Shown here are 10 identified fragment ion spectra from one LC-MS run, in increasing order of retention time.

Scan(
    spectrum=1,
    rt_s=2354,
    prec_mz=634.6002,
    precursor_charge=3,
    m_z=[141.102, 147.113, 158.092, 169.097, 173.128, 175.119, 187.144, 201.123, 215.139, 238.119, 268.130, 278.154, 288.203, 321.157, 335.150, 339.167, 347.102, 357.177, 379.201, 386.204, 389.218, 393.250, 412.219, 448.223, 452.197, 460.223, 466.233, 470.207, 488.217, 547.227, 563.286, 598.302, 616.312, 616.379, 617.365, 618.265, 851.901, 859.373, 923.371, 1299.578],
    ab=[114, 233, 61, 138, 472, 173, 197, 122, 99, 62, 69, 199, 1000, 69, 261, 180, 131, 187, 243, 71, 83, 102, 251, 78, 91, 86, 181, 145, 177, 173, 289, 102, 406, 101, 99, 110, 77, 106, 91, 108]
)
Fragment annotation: [(175.119, "y_1"), (335.150, "y_2"), (547.227, "y_4"), (618.265, "y_5"), (923.371, "y_8"), (215.139, "b_2"), (158.092, "y_1-NH3"), (859.373, "y_8-CH4SO"), (187.144, "a_2")]
Ranked matches:
  LTDSTGC(+57.02)IMTGM(+15.99)APDC(+57.02)R - highly likely, 85%
PTMs: carbamidomethylation on C7, oxidation on M12 and carbamidomethylation on C16; Theoretical neutral mass: 1900.7787 Da; Protein: Proteasome subunit alpha type-6 (A0A3Q0KVA6); Residues: 73-89; Taxon: Schistosoma mansoni

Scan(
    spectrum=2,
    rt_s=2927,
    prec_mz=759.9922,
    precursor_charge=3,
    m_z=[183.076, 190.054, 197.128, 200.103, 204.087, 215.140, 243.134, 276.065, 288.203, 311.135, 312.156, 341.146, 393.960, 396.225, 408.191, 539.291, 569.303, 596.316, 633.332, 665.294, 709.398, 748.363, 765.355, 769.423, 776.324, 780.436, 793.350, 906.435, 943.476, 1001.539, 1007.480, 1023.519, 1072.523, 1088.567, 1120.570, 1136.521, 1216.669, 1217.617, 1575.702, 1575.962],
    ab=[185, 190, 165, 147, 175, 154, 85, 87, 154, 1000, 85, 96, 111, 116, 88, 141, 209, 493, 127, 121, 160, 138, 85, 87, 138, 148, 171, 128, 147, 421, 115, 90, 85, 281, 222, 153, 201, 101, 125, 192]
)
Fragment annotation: [(408.191, "y_3"), (665.294, "y_5"), (793.350, "y_6"), (906.435, "y_7"), (1007.480, "y_8"), (1136.521, "y_9"), (183.076, "b_2"), (311.135, "b_3"), (776.324, "y_6-NH3"), (1072.523, "y_9-CH4SO")]
Ranked matches:
  (-17.03)-QAQIDC(+57.02)DEAQETLQEQM(+15.99)NK - highly likely, 90%
PTMs: cyclisation to pyroglutamate on the N-terminus, carbamidomethylation on C6 and oxidation on M17; Theoretical neutral mass: 2276.9525 Da

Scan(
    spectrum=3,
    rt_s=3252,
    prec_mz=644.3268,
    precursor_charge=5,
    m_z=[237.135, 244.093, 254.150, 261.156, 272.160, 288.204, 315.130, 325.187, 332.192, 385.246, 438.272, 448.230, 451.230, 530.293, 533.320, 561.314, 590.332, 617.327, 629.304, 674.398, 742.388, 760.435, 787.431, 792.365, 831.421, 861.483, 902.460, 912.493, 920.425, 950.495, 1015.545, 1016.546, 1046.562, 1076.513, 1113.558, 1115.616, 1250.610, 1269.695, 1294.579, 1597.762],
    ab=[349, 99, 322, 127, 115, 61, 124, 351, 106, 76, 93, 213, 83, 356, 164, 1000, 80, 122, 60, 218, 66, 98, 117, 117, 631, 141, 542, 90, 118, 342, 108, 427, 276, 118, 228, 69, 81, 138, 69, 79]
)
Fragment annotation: [(261.156, "y_2"), (332.192, "y_3"), (530.293, "y_5"), (617.327, "y_6"), (787.431, "y_8"), (950.495, "y_9"), (1113.558, "y_10"), (1250.610, "y_11"), (237.135, "b_2"), (448.230, "b_4"), (561.314, "b_5"), (674.398, "b_6"), (533.320, "a_5"), (244.093, "internal-DQ"), (315.130, "internal-ADQ"), (325.187, "internal-PNL"), (438.272, "internal-PNLI")]
Ranked matches:
  VHPNLIADQIEMNHNQLHYYGLSPTANK - highly likely, 90%
PTMs: none; Theoretical neutral mass: 3216.5775 Da
Further peaks fit a co-eluting peptide: ATVLAGELDELR (2+), giving b_3 272.160, y_2 288.204, b_4 385.246, y_7 831.421, y_8 902.460, y_9 1015.545

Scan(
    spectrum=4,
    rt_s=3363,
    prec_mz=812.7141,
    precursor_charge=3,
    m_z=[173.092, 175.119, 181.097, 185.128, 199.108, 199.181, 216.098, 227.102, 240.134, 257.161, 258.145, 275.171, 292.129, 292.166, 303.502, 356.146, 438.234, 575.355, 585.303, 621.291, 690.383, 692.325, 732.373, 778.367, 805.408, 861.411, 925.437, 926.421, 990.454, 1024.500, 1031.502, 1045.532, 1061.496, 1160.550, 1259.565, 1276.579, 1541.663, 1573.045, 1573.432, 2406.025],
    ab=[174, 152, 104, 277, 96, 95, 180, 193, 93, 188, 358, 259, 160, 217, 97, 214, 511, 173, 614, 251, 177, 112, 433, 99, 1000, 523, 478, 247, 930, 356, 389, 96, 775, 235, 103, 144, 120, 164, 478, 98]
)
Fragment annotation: [(275.171, "y_2"), (438.234, "y_3"), (585.303, "y_4"), (732.373, "y_5"), (861.411, "y_6"), (990.454, "y_7"), (1061.496, "y_8"), (1276.579, "y_10"), (185.128, "b_2"), (575.355, "b_5"), (690.383, "b_6"), (805.408, "b_7"), (1031.502, "b_9"), (1160.550, "b_10"), (926.421, "b_16^2"), (257.161, "y_2-H2O"), (258.145, "y_2-NH3"), (1259.565, "y_10-NH3"), (173.092, "internal-TA"), (199.108, "internal-PE-CO"), (216.098, "internal-NT"), (227.102, "internal-PE"), (292.129, "internal-YQ"), (292.166, "internal-YK"), (356.146, "internal-PEE")]
Ranked matches:
  LAYKVDDPEENTAEEFFYQK - almost certain, 99%
PTMs: none; Theoretical neutral mass: 2435.1169 Da; Protein: Sortingnexin-related (A0A5K4EDT8); Residues: 209-228; Taxon: Schistosoma mansoni

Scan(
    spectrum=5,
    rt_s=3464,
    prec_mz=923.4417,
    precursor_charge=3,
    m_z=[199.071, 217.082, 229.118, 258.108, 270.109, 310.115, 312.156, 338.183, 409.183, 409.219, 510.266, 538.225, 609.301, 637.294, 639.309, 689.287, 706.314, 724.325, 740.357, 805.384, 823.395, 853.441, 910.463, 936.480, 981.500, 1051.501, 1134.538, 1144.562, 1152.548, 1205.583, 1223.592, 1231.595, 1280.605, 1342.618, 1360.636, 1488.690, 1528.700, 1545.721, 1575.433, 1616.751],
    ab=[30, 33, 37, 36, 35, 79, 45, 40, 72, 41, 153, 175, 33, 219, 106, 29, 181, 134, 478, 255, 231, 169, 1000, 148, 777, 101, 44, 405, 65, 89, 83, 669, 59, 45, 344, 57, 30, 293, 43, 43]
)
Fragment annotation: [(338.183, "y_2"), (409.219, "y_3"), (510.266, "y_4"), (639.309, "y_5"), (740.357, "y_6"), (853.441, "y_7"), (910.463, "y_8"), (981.500, "y_9"), (1144.562, "y_10"), (1231.595, "y_11"), (1360.636, "y_12"), (1488.690, "y_13"), (1545.721, "y_14"), (1616.751, "y_15"), (310.115, "b_3"), (409.183, "b_4"), (538.225, "b_5"), (637.294, "b_6"), (724.325, "b_7"), (823.395, "b_8"), (936.480, "b_9"), (1051.501, "b_10"), (1152.548, "b_11"), (1223.592, "b_12"), (1280.605, "b_13"), (1342.618, "y_12-H2O"), (1528.700, "y_14-NH3"), (706.314, "b_7-H2O"), (805.384, "b_8-H2O"), (1134.538, "b_11-H2O"), (1205.583, "b_12-H2O"), (609.301, "a_6"), (199.071, "internal-DT-H2O"), (217.082, "internal-DT"), (229.118, "internal-VE"), (258.108, "internal-QE")]
Ranked matches:
  GHDVEVSVLDTAGQESYAGITETAYR - almost certain, 99%
PTMs: none; Theoretical neutral mass: 2767.2937 Da

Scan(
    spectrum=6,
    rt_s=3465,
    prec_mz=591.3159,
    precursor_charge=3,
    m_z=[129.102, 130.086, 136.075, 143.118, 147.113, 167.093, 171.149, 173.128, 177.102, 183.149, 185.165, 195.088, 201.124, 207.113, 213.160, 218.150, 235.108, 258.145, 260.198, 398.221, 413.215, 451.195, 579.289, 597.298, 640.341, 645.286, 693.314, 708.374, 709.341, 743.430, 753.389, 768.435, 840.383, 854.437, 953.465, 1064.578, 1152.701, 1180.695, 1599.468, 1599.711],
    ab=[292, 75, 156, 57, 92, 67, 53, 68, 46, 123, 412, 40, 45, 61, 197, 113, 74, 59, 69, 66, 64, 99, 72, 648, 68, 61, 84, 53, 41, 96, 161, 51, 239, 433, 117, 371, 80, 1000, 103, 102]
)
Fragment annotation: [(147.113, "y_1"), (413.215, "y_3"), (207.113, "y_3^2"), (597.298, "y_5"), (753.389, "y_7"), (854.437, "y_8"), (1064.578, "y_10"), (213.160, "b_2"), (708.374, "b_6"), (129.102, "y_1-H2O"), (130.086, "y_1-NH3"), (258.145, "y_2-H2O"), (579.289, "y_5-H2O"), (185.165, "a_2"), (235.108, "internal-FS"), (451.195, "internal-PSHE")]
Ranked matches:
  VLFSFNPITGVPSHEK - highly likely, 90%
PTMs: none; Theoretical neutral mass: 1770.9305 Da; Protein: ER membrane protein complex subunit 1 (A0A3Q0KBM3); Residues: 673-688; Taxon: Schistosoma mansoni

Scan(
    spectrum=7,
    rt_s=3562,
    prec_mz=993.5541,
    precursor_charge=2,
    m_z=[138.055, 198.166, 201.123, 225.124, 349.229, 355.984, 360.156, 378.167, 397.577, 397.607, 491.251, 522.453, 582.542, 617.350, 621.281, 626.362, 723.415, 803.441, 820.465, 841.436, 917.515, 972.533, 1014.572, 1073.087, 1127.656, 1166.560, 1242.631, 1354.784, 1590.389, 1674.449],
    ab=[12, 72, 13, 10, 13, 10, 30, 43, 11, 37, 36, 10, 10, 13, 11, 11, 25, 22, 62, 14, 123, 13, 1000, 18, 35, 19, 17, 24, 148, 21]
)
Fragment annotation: [(626.362, "y_6"), (723.415, "y_7"), (820.465, "y_8"), (917.515, "y_9"), (1014.572, "y_10"), (1127.656, "y_11"), (1354.784, "y_14"), (201.123, "b_2"), (972.533, "b_11"), (803.441, "y_8-NH3"), (841.436, "b_10-H2O")]
Ranked matches:
  SLSSGLSGGLLPPPPPPAVSR - highly likely, 90%
PTMs: none; Theoretical neutral mass: 1985.0946 Da; Protein: DUF1681 domain-containing protein (G4V5L5); Residues: 177-197; Taxon: Schistosoma mansoni

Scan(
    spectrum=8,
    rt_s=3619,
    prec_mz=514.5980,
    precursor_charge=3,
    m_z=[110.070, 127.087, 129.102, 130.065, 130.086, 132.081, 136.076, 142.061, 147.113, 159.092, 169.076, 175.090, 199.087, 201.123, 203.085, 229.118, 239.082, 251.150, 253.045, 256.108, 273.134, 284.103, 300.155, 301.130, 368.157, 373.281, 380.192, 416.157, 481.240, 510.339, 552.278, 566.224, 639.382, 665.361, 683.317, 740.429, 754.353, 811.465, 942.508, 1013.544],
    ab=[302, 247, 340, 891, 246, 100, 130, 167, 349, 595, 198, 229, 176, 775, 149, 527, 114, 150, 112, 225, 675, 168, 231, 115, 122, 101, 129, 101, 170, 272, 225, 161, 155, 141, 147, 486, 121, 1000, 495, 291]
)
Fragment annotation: [(147.113, "y_1"), (373.281, "y_3"), (510.339, "y_4"), (639.382, "y_5"), (740.429, "y_6"), (811.465, "y_7"), (942.508, "y_8"), (1013.544, "y_9"), (301.130, "b_2"), (416.157, "b_3"), (129.102, "y_1-H2O"), (130.086, "y_1-NH3"), (284.103, "b_2-NH3"), (273.134, "a_2"), (175.090, "internal-AM-CO"), (201.123, "internal-DL-CO"), (203.085, "internal-AM"), (229.118, "internal-DL"), (251.150, "internal-HL"), (300.155, "internal-DLA"), (368.157, "internal-TEH"), (380.192, "internal-EHL"), (481.240, "internal-TEHL"), (110.070, "imm. H"), (159.092, "imm. W")]
Ranked matches:
  NWDLAMATEHLIK - almost certain, 99%
PTMs: none; Theoretical neutral mass: 1540.7708 Da; Protein: E2 ubiquitin-conjugating enzyme (A0A3Q0KIF4); Residues: 219-231; Taxon: Schistosoma mansoni

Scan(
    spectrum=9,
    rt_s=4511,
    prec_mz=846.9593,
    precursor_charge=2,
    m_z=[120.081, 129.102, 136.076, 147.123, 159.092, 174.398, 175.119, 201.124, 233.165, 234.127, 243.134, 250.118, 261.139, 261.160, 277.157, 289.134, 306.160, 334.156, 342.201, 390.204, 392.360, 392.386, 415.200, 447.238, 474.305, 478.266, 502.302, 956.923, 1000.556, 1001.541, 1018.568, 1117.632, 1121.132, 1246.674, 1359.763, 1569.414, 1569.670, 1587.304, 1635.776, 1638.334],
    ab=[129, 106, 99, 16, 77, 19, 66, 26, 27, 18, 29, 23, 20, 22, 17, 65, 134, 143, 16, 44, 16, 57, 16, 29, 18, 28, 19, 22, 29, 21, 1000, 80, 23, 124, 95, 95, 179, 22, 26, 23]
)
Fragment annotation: [(175.119, "y_1"), (1018.568, "y_10"), (1117.632, "y_11"), (1246.674, "y_12"), (1359.763, "y_13"), (334.156, "b_2"), (447.238, "b_3"), (1000.556, "y_10-H2O"), (1001.541, "y_10-NH3"), (306.160, "a_2"), (233.165, "internal-FI-CO"), (243.134, "internal-IE"), (261.160, "internal-FI"), (342.201, "internal-IEV"), (390.204, "internal-FIE"), (120.081, "imm. F"), (136.076, "imm. Y"), (159.092, "imm. W")]
Ranked matches:
  WFIEVPYGATAGILR - highly likely, 90%
PTMs: none; Theoretical neutral mass: 1691.9035 Da

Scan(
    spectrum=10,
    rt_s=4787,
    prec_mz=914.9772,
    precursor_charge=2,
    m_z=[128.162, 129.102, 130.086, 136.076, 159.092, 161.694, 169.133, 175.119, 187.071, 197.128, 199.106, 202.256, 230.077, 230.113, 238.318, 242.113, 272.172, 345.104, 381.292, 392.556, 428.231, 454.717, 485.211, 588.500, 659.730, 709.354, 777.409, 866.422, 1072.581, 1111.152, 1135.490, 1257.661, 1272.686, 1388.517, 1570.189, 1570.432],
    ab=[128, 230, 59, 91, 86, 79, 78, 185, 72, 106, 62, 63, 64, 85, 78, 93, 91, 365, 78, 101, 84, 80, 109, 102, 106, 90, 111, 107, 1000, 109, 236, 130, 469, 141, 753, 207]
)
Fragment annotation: [(175.119, "y_1"), (1072.581, "y_9"), (1272.686, "y_11"), (230.077, "b_2"), (345.104, "b_3")]
Ranked matches:
  DNDLVSLPAEIC(+57.02)LLTR - highly likely, 90%
PTMs: carbamidomethylation on C12; Theoretical neutral mass: 1827.9400 Da; Protein: Ras suppressor protein 1 (A0A5K4FEG8); Residues: 170-185; Taxon: Schistosoma mansoni

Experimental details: In terms of species, the sample is from Schistosoma mansoni. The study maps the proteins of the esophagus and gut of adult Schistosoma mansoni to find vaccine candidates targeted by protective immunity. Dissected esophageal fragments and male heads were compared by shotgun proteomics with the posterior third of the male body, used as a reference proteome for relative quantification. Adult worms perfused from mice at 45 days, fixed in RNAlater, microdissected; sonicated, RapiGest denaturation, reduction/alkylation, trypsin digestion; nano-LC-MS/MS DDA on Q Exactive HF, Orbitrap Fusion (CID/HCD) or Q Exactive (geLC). Experimental condition: material: esophageal fragment; time: adult, 45 days after mouse infection. Cleavage enzyme: trypsin.